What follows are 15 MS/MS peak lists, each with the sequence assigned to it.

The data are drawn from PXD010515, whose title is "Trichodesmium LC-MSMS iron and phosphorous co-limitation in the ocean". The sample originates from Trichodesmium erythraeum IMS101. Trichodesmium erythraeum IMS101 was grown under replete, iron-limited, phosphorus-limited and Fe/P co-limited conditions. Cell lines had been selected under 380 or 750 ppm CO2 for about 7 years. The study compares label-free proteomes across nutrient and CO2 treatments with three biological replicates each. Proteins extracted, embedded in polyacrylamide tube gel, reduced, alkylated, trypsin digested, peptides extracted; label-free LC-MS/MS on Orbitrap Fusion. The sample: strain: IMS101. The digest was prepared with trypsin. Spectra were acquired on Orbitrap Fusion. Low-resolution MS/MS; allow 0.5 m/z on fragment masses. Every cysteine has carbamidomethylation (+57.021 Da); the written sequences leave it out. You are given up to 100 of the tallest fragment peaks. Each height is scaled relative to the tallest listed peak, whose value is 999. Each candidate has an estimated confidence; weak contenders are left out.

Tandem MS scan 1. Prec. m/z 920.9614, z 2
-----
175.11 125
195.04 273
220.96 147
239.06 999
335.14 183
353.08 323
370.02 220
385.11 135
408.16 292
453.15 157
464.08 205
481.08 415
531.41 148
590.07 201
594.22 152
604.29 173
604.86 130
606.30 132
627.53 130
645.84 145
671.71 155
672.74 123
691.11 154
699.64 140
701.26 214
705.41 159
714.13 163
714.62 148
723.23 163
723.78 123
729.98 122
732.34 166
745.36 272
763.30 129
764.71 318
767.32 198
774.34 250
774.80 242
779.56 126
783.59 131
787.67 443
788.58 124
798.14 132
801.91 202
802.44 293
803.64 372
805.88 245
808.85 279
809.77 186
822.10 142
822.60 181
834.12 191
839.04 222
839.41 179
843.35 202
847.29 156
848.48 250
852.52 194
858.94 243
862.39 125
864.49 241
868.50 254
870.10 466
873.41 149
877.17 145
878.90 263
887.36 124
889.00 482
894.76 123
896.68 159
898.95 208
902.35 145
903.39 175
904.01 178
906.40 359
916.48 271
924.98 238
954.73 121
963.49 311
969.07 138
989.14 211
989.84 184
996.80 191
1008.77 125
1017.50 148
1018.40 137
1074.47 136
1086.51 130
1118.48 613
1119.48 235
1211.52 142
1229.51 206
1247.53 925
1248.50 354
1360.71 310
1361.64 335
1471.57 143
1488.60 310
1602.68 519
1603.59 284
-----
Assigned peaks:
ion	m/z
b2	239.06
y11	1247.53
y10	1118.48
y14	1602.68
b4	481.08
y11 isotope	1248.50
b3	353.08
y13	1488.60
y12	1360.71
y7	802.44
y14 isotope	1603.59
y8	916.48
y10 isotope	1119.48
y6	701.26
y11-H2O	1229.51
b4-NH3	464.08
y14++	801.91
b3-H2O	335.14
b6	723.23
a4	453.15
b5	594.22
y9	1017.50
y4	531.41
b2-H2O	220.96
b11	1211.52
y3-NH3	385.11
y1	175.11
ID: THNQIETTNTAVENLR
Posterior probability: 99%

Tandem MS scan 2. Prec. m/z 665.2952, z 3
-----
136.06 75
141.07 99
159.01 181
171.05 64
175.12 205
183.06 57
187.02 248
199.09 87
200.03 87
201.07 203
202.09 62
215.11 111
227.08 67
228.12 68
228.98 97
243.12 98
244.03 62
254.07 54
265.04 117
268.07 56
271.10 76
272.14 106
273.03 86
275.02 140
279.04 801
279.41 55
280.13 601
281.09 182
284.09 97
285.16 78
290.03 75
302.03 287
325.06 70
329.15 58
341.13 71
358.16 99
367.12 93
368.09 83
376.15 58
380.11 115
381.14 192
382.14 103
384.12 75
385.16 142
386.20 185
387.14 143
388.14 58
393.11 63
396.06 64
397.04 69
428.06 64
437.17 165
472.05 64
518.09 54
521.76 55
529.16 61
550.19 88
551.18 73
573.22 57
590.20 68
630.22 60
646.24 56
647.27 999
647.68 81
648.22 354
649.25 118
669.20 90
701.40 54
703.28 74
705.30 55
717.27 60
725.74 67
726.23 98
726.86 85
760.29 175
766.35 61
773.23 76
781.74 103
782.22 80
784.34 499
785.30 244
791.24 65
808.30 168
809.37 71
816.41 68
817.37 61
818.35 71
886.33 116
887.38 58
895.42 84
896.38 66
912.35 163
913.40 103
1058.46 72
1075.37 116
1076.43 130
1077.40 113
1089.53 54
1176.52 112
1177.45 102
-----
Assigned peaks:
ion	m/z
y5	647.27
y6	784.34
b3	302.03
b2	187.02
y6 isotope	785.30
y1	175.12
a2	159.01
y3	437.17
y7	912.35
y8	1075.37
y9	1176.52
y7 isotope	913.40
y9 isotope	1177.45
y11++	726.23
b3-H2O	284.09
y10++	669.20
y4	550.19
y7-NH3 or y14-H2O++	895.42
Imm-Y	136.06
y2	290.03
y8-NH3	1058.46
b7	818.35
y6-H2O	766.35
ID: GEDLENCTYQHPLFDR
Posterior probability: 99%

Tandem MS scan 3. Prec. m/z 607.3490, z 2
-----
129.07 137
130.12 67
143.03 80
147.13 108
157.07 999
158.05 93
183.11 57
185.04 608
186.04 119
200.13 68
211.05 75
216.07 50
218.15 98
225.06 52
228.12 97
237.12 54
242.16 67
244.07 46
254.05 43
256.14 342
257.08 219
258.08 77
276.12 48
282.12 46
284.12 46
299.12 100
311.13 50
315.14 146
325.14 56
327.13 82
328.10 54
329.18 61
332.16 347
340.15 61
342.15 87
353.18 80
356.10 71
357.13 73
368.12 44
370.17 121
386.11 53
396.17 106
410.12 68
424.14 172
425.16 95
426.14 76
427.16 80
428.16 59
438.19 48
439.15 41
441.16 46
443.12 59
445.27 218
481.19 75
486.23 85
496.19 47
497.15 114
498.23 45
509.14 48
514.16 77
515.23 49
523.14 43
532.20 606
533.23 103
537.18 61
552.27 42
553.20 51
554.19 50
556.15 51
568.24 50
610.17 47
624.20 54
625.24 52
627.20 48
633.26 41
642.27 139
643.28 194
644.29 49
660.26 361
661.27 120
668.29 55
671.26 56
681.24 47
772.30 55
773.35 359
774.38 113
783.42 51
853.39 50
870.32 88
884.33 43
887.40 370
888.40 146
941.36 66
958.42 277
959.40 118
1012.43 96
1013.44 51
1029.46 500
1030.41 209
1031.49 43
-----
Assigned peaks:
ion	m/z
a2	157.07
b2	185.04
y5	532.20
y10	1029.46
y8	887.40
y6	660.26
y7	773.35
y3	332.16
b3	256.14
y9	958.42
y4	445.27
y10 isotope	1030.41
y6-NH3	643.28
b5-NH3	424.14
y3-NH3	315.14
y8 isotope	888.40
y6-H2O	642.27
y1-H2O	129.07
y6 isotope	661.27
y9 isotope	959.40
y7 isotope	774.38
y1	147.13
y5 isotope	533.23
a4	299.12
y2	218.15
a3	228.12
y10-NH3	1012.43
b4	327.13
y4-H2O	427.16
y5-H2O	514.16
y2-H2O	200.13
b6-NH3	537.18
y10-NH3 isotope	1013.44
y6-NH3 isotope	644.29
b5	441.16
ID: AIAANLQSLNAK
Posterior probability: 99%

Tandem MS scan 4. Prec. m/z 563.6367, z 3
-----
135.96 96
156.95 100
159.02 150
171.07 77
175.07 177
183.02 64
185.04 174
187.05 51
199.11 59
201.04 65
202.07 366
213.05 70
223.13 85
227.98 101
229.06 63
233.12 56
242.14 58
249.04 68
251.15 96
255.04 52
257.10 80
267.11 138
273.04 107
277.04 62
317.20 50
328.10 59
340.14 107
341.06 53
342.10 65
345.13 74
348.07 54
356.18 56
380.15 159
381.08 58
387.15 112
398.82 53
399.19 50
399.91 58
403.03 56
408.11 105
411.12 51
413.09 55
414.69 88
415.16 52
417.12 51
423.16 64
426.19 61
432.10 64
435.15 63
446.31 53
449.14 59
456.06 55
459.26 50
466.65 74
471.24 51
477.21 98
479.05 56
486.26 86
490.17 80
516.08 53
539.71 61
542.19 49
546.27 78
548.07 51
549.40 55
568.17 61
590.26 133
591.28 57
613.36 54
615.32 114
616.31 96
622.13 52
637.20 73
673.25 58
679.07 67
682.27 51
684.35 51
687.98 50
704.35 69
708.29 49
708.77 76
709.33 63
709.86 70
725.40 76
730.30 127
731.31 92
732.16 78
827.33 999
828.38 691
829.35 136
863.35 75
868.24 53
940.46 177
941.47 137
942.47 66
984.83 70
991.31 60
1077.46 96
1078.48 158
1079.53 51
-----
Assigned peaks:
ion	m/z
y7	827.33
y7 isotope	828.38
b2	202.07
y1	175.07
y8	940.46
y6	730.30
y5	615.32
y3	387.15
b3	273.04
y1-H2O	156.95
y9	1077.46
y7++	414.69
y4	486.26
y2-NH3	257.10
b3-H2O	255.04
ID: SNAPLEHLPDEVLVR
Posterior probability: 99%

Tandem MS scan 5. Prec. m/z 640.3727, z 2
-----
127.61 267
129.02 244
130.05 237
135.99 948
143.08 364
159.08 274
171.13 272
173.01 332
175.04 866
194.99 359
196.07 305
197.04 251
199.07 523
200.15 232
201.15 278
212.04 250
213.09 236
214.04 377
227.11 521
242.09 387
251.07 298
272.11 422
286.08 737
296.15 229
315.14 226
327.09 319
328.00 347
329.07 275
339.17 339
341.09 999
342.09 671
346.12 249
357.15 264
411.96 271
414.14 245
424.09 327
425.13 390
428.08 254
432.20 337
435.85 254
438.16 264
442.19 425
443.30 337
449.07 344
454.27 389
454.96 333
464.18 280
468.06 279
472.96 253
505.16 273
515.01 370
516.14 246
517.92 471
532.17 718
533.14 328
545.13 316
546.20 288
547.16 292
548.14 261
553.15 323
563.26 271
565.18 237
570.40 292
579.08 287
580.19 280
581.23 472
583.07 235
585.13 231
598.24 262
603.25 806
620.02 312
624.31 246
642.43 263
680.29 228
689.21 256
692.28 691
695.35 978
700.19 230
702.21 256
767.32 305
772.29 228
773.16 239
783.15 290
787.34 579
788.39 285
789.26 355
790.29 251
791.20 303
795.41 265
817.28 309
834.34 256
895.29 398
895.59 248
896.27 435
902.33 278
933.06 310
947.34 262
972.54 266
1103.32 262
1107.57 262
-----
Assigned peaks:
ion	m/z
y3	341.09
y7	695.35
b3	286.08
y4	454.27
b2	173.01
y5	553.15
a4	357.15
y11	1107.57
y9	895.59
y6	624.31
y1-H2O	129.02
ID: GDLVTVAAVIHGK
Posterior probability: 90%

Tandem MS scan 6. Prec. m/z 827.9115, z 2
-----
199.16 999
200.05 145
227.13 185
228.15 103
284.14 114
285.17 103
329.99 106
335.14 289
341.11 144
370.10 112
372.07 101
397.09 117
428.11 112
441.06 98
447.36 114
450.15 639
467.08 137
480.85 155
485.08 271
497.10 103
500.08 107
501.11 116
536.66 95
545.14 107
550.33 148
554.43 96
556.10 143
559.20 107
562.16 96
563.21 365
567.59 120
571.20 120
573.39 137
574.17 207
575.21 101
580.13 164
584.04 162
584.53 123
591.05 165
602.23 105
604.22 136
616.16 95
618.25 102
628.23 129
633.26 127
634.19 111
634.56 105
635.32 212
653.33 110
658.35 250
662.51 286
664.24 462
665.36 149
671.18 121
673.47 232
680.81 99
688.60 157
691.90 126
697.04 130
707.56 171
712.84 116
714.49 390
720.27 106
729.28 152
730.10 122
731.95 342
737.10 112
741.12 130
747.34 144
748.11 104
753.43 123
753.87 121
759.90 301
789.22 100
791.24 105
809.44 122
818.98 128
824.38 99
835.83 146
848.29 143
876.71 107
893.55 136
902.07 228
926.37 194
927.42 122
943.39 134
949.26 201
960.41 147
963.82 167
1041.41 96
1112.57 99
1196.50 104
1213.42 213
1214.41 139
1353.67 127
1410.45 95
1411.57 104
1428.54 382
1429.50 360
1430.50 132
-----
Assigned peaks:
ion	m/z
a2	199.16
y4	450.15
y6	664.24
y14	1428.54
y5	563.21
y14 isotope	1429.50
y3	335.14
y11	1213.42
y8	926.37
b2	227.13
b8	729.28
y6 isotope	665.36
b4	341.11
y11 isotope	1214.41
parent-H2O++	818.98
y8 isotope	927.42
b3	284.14
y14-NH3	1411.57
y9	1041.41
ID: LIGGTGDDVYTIDSTK
Posterior probability: 99%

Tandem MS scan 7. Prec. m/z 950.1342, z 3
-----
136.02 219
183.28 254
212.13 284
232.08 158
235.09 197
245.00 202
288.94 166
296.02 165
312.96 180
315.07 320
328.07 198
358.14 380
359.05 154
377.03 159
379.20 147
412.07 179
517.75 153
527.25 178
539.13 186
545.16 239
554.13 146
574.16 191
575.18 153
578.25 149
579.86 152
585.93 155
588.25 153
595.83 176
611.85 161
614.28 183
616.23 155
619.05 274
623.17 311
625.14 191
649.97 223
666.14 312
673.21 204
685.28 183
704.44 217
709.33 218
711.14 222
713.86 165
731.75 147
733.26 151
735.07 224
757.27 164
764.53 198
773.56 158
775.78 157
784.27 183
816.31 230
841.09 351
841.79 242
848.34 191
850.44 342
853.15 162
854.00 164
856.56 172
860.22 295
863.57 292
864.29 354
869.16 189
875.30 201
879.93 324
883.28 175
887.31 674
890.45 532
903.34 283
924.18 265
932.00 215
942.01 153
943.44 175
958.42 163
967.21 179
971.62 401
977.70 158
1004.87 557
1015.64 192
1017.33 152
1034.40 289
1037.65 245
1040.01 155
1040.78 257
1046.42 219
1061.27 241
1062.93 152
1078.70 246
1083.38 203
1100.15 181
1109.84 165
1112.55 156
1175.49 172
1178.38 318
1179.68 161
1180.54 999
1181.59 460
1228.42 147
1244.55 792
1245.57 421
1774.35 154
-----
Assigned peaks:
ion	m/z
y11	1244.55
y8	887.31
y11 isotope	1245.57
y11++	623.17
y9	1034.40
b9-H2O	903.34
y5	545.16
Imm-Y	136.02
y6	673.21
y5-H2O	527.25
y21++	1109.84
b8-NH3 or y7-NH3	757.27
y2	232.08
y14++	773.56
y9++	517.75
y9-NH3	1017.33
ID: GYPNTPSGM(+15.99)PGVETSLPLM(+15.99)LTQAIEGR
Posterior probability: 90%

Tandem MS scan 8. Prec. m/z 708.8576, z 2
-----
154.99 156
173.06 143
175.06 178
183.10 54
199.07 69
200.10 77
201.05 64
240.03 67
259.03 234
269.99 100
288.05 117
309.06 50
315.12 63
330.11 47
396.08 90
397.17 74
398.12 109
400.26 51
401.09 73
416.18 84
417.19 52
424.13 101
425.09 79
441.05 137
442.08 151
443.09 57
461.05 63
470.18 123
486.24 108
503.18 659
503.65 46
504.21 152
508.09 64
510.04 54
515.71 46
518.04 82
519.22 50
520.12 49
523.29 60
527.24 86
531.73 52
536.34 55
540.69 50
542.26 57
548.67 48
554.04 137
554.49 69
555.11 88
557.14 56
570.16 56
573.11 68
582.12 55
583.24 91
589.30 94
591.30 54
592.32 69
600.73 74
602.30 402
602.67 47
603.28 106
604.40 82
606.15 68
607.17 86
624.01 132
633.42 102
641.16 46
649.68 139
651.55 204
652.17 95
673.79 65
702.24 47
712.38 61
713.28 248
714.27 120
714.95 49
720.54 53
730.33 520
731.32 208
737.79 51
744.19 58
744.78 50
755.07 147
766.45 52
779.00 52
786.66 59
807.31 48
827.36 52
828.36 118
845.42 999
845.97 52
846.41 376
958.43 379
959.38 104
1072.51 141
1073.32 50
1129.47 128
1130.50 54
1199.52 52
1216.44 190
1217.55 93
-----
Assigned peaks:
ion	m/z
y7	845.42
y4	503.18
y6	730.33
y5	602.30
y8	958.43
y6-NH3	713.28
y6 isotope	731.32
y11	1216.44
y1	175.06
b5-NH3	442.08
a2	173.06
y9	1072.51
b5-H2O	441.05
b11 or y10	1129.47
y6-NH3 isotope	714.27
y7-NH3	828.36
b3 or y2	288.05
y3-H2O	398.12
y4-NH3	486.24
y8 isotope	959.38
b3-H2O	269.99
y11 isotope	1217.55
y3	416.18
b2	201.05
y6-H2O	712.38
b5-NH3 isotope	443.09
b2-H2O	183.10
y7-H2O	827.36
y11-NH3	1199.52
y9 isotope	1073.32
ID: EASGNLDQVSQIR
Posterior probability: 99%

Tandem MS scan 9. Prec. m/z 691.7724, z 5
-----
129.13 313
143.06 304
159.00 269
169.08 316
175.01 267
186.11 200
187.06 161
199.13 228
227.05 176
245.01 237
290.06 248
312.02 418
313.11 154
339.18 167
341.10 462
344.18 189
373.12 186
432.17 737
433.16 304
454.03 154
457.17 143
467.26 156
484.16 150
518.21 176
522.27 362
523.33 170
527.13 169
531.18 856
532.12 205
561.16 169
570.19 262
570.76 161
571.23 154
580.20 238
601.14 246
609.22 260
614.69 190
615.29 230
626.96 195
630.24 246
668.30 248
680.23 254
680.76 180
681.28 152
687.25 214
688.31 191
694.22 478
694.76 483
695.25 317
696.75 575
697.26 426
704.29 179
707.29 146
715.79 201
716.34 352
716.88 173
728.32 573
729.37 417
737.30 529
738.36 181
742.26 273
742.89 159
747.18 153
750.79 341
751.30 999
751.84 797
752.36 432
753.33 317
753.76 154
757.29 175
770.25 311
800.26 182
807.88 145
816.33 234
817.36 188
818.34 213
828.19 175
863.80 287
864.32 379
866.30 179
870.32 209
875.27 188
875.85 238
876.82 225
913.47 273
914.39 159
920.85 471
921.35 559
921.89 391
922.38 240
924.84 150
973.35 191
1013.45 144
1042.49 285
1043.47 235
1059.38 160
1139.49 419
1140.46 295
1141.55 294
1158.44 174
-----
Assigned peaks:
ion	m/z
b14++ or y14++	751.30
y6	728.32
b17++	921.35
b16++	864.32
y1-H2O	129.13
a2	143.06
y9	1042.49
y8	913.47
y9 isotope	1043.47
y4	518.21
y8 isotope	914.39
ID: VAQQEKPGAIHIDLPENIAAMSVEGKPLKQDK
Posterior probability: 90%

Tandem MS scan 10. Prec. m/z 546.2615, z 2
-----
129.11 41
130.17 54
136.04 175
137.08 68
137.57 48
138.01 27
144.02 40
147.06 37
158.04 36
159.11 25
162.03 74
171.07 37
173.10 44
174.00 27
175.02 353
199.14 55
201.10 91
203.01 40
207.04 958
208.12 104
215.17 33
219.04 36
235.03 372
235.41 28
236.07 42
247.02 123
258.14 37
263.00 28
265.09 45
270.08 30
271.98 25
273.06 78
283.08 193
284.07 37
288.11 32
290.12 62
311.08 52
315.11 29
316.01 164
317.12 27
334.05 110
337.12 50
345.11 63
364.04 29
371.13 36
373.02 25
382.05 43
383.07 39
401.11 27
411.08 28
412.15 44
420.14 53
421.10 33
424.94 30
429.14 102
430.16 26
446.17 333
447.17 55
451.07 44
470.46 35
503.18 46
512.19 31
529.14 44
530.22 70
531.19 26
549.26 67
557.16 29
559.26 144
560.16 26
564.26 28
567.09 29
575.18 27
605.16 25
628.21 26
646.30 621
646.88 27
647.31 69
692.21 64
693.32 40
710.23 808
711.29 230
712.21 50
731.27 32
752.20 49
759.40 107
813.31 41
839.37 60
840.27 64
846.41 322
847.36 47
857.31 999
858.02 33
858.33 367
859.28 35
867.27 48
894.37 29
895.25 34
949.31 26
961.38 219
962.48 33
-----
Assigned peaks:
ion	m/z
y7	857.31
a2	207.04
y6	710.23
b5	646.30
b2	235.03
y1	175.02
y4	446.17
y6 isotope	711.29
Imm-Y	136.04
y4-NH3 or y7++	429.14
y2-NH3	273.06
y5-NH3	530.22
y6-H2O	692.21
y7-NH3	840.27
y2	290.12
y7-H2O	839.37
y4 isotope	447.17
b3	382.05
y3-H2O	371.13
y1-NH3	158.04
b3-H2O	364.04
y5-NH3 isotope	531.19
b5-H2O	628.21
ID: SFFYTGVDR
Posterior probability: 99%

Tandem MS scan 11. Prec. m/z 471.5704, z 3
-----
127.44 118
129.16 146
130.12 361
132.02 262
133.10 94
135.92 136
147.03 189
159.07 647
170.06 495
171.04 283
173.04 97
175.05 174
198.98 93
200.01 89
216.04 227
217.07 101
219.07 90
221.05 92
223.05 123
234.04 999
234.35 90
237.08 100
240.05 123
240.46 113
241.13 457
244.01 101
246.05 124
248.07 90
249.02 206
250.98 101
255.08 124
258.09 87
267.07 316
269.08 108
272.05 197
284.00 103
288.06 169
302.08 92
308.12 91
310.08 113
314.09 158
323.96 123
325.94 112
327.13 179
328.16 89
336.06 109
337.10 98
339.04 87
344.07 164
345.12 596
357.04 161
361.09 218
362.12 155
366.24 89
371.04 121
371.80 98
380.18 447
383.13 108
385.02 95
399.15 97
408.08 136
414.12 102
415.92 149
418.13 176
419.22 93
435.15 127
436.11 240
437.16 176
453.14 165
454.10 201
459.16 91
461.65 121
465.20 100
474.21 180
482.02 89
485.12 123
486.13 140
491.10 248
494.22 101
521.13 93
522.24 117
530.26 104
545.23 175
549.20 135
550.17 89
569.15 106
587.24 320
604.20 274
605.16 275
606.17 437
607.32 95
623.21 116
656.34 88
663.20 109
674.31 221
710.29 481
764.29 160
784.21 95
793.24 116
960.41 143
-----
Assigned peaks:
ion	m/z
y2	234.04
Imm-W	159.07
y3-NH3	345.12
y5	604.20
y4	491.10
y1	147.03
a2	288.06
b3	453.14
y8	960.41
y9++	549.20
b7++	461.65
b5	623.21
ID: WEHLGWLEQSK
Posterior probability: 99%

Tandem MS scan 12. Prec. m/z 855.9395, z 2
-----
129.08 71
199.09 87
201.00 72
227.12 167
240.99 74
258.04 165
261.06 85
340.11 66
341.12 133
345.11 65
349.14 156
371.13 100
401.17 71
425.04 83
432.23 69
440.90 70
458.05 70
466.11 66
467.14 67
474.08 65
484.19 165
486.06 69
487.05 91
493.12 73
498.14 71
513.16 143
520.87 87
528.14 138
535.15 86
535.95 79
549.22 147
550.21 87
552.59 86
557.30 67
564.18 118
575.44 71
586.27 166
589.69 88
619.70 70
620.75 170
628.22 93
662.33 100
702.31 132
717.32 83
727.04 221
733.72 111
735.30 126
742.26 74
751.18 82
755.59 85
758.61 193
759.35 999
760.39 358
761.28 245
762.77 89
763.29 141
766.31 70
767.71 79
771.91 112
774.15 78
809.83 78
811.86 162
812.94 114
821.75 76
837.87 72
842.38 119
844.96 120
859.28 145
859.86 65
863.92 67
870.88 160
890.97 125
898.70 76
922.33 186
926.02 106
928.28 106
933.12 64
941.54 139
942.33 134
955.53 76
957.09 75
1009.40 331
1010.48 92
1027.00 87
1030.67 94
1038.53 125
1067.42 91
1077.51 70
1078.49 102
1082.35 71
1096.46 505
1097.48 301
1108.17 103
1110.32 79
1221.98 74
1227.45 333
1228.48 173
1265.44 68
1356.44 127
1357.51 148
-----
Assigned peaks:
ion	m/z
y7	759.35
y10	1096.46
y7 isotope	760.39
y11	1227.45
y9	1009.40
y10 isotope	1097.48
y8	922.33
y11 isotope	1228.48
b2	227.12
b4	484.19
y3	349.14
y5	549.22
b6	702.31
y12	1356.44
y10-H2O	1078.49
y6	662.33
y9 isotope	1010.48
a2	199.09
y7-NH3	742.26
b4-NH3	467.14
b4-H2O	466.11
ID: LLQEMSSYPLSLSSR
Posterior probability: 99%

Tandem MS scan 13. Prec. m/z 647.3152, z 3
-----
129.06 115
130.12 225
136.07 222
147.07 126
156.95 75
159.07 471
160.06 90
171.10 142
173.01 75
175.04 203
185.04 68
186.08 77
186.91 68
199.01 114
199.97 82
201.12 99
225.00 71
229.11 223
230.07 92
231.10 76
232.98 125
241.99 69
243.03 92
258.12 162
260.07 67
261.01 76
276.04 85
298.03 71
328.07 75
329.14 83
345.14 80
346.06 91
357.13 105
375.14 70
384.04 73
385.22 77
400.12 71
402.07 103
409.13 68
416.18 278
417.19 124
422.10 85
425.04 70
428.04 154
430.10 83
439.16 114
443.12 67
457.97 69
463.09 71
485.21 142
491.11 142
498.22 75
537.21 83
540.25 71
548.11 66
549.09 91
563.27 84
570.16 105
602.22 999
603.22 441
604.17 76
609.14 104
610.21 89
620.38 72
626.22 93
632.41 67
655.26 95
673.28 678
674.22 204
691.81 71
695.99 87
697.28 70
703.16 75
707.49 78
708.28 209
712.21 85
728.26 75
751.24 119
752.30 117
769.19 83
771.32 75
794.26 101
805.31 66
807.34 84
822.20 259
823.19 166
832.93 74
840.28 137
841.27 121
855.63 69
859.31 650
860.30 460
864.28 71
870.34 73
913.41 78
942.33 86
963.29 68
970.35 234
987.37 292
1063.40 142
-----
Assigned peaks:
ion	m/z
y6	602.22
y7	673.28
y8	859.31
Imm-W	159.07
y8 isotope	860.30
y6 isotope	603.22
y9	987.37
y4	416.18
Imm-Y	136.07
y14++	708.28
y7 isotope	674.22
y1	175.04
b10-H2O	1063.40
b8	840.28
b7-H2O or y15++	751.24
b3	439.16
y7-H2O	655.26
b3-NH3	422.10
b2	276.04
b6	712.21
b7	769.19
y3	345.14
y3++	173.01
y16++	832.93
ID: QFYSGEGAIQWAGEAVAR
Posterior probability: 99%

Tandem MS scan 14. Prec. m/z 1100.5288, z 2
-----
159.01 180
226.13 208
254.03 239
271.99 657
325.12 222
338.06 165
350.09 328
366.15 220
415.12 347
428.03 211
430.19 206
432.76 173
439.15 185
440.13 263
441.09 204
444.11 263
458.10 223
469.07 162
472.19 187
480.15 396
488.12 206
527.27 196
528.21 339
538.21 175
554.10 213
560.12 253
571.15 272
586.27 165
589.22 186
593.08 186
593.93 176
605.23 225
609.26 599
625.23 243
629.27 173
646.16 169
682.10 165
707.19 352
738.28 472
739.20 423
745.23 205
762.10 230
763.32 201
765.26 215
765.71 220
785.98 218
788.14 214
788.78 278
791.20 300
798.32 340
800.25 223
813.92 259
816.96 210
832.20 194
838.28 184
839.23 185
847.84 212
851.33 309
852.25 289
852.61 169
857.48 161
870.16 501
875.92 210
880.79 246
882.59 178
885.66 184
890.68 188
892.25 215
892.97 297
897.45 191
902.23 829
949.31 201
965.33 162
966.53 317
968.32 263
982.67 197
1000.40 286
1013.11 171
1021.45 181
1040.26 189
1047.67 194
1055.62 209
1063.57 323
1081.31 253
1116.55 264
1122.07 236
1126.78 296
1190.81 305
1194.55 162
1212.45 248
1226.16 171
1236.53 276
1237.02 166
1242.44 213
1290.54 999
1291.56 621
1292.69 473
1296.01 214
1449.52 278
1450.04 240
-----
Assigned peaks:
ion	m/z
y11	1290.54
b3	271.99
y11 isotope	1291.56
y5	609.26
y6	738.28
y4	480.15
y8	966.53
y7	851.33
b8-H2O	791.20
b6-H2O	571.15
b3-H2O	254.03
b9-H2O	892.25
y8-NH3	949.31
b6	589.22
ID: LGTMGEYGTPNIDIEEGYIK
Posterior probability: 90%

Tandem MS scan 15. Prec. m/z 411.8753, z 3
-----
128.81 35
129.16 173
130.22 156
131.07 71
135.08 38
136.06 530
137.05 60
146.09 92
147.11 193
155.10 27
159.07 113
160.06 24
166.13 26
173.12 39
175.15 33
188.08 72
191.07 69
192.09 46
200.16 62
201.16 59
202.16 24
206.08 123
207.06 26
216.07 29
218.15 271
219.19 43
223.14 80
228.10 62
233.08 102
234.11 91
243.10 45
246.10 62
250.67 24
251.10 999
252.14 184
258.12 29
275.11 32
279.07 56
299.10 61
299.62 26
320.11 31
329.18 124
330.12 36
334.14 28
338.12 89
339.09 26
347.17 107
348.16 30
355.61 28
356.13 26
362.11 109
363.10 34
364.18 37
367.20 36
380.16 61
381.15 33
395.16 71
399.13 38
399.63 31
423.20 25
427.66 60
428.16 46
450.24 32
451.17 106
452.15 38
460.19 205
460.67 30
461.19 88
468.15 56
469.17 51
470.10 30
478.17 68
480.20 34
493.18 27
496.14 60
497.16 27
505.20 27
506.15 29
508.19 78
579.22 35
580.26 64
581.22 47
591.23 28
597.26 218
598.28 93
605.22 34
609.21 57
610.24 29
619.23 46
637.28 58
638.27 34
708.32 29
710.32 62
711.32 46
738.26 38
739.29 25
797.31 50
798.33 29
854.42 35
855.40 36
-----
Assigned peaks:
ion	m/z
a2	251.10
Imm-Y	136.06
y2	218.15
y5	597.26
y4	460.19
y1	147.11
y1-H2O	129.16
y3-H2O	329.18
b3-H2O	362.11
y3	347.17
y5 isotope	598.28
y6	710.32
b3	380.16
b6	637.28
b2	279.07
y8	854.42
b3-H2O isotope	363.10
ID: DYTGSLHLEAK
Posterior probability: 99%